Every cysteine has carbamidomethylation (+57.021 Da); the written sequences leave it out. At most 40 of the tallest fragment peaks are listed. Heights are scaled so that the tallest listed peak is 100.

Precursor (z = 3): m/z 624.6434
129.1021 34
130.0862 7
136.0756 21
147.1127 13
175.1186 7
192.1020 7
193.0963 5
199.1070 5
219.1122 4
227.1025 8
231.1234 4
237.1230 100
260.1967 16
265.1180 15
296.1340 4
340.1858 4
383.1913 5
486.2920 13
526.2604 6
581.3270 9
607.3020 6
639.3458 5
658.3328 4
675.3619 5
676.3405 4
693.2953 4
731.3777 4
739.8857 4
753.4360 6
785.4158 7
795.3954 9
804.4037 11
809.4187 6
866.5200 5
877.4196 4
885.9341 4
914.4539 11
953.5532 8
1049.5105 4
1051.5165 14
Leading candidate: TYEEGLKHEANNPQ[+0.9840]LK [very strong, 98%]
Modifications: deamidation on Q14
Elemental formula: C81H126N22O29
Calculated monoisotopic mass: 1870.9061 Da
Mass error: +1.2 ppm
Backbone bonds with an ion: 10 of 15
Organism: Homo sapiens
What each peak is:
129.1021 34 y1-H2O
130.0862 7 y1-NH3
136.0756 21 immonium Y
147.1127 13 y1
175.1186 7 unassigned
192.1020 7 unassigned
193.0963 5 unassigned
199.1070 5 internal PQ[+0.9840]-CO
219.1122 4 unassigned
227.1025 8 internal PQ[+0.9840]
231.1234 4 unassigned
237.1230 100 a2
260.1967 16 y2
265.1180 15 b2
296.1340 4 unassigned
340.1858 4 internal PQ[+0.9840]L
383.1913 5 unassigned
486.2920 13 y4
526.2604 6 y9 2+
581.3270 9 unassigned
607.3020 6 unassigned
639.3458 5 unassigned
658.3328 4 unassigned
675.3619 5 y12 2+
676.3405 4 unassigned
693.2953 4 unassigned
731.3777 4 unassigned
739.8857 4 y13 2+
753.4360 6 unassigned
785.4158 7 y7
795.3954 9 y14-H2O 2+
804.4037 11 y14 2+
809.4187 6 unassigned
866.5200 5 unassigned
877.4196 4 y15-NH3 2+
885.9341 4 y15 2+
914.4539 11 y8
953.5532 8 unassigned
1049.5105 4 unassigned
1051.5165 14 y9

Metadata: Sample source (organism): Homo sapiens. Sample conditions: clinical group: histologically normal; time: fetal; material: ovary; extract: basic reversed-phase peptide fractionation; method: basic reversed-phase fractionation, LTQ Orbitrap Elite; fraction: 24. Proteolysis: trypsin. MS2 fragmentation method: HCD.